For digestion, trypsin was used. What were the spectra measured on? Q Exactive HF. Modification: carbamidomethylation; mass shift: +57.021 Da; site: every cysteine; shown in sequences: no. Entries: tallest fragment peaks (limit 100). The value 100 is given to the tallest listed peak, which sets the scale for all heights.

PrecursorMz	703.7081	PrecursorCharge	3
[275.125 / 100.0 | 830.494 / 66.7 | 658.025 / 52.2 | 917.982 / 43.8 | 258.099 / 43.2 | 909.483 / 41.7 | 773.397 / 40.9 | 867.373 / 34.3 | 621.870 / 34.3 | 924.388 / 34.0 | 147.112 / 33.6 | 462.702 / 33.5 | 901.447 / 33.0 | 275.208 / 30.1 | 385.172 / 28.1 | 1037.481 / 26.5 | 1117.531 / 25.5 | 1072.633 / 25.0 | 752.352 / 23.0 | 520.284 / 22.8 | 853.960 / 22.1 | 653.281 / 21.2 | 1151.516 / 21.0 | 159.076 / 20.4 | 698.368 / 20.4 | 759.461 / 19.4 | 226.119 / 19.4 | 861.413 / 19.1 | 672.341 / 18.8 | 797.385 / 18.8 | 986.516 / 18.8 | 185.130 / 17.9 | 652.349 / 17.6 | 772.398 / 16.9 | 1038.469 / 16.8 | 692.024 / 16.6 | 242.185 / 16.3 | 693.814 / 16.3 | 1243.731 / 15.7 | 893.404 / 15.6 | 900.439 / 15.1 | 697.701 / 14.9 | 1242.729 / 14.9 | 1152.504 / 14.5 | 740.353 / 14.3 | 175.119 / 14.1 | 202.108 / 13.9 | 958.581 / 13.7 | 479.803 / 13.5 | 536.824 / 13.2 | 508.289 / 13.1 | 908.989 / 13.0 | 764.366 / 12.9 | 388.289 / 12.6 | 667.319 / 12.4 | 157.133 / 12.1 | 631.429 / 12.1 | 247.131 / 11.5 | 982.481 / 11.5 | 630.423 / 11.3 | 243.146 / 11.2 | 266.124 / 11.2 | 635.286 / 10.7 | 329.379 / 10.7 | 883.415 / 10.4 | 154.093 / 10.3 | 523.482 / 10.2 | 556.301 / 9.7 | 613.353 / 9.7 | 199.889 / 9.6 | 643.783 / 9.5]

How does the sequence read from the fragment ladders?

In neutral form, the 3+ precursor at m/z 703.7081 has a mass of 2108.102 Da.

The y series is read from the C-terminus and starts from water plus a proton (19.018):
y1 147.112: +128.094 = K
y2 275.208: +128.096 = K
y3 388.289: +113.081 = L/I
y5 630.423: +242.134 = maybe E + L/I, or K + N; order not shown
y6 759.461: +129.038 = E
y7 830.494: +71.033 = A
y8 958.581: +128.087 = K
y9 1072.633: +114.052 = N
y11 1242.729: +170.096 = maybe A + V, or G + L/I; order not shown
Step from the final y ion to the whole peptide (MH+): 866.38 = an unassigned stretch

For the b series, read from the N-terminus and start from a proton (1.007):
b2 275.125: +274.118 = perhaps H + H
b(n) 653.281: +378.156 = an unassigned stretch
b(n) 752.352: +99.071 = V
b(n) 867.373: +115.021 = D
b(n) 924.388: +57.015 = G
b(n) 1037.481: +113.093 = L/I
b(n) 1151.516: +114.035 = N

Combined: [gap 274.118][gap 378.156]VDGLNKAE[gap 242.134]LKK. These steps give only the mass of each gap. I and L are not distinguished.

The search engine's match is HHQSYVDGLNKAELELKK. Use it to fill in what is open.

Gap 274.118 -> HH (274.118)
Gap 378.156 -> QSY (378.154)
Gap 242.134 -> LE (242.127)
Calculated mass 2108.101 Da; observed 2108.102 Da.

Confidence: secure, 99%
Peaks accounted for: y1 147.112, LK internal 242.185, NK internal 243.146, a2 247.131, HQ internal 266.124, b2 275.125, y2 275.208, b3-H2O 385.172, y3 388.289, b8++ 462.702, y8++ 479.803, y9++ 536.824, y11-NH3++ 613.353, y11++ 621.870, y5 630.423, b5 653.281, y17+++ 658.025, b12-NH3++ 667.319, precursor-H2O+++ 697.701, b13++ 740.353, b6 752.352, y6 759.461, y7 830.494, y15++ 853.960, b15++ 861.413, b7 867.373, y16-H2O++ 908.989, y16-NH3++ 909.483, y16++ 917.982, b8 924.388, y8 958.581, y17++ 986.516, b9 1037.481, y9 1072.633, b10 1151.516, y11 1242.729, y11 M+1 1243.731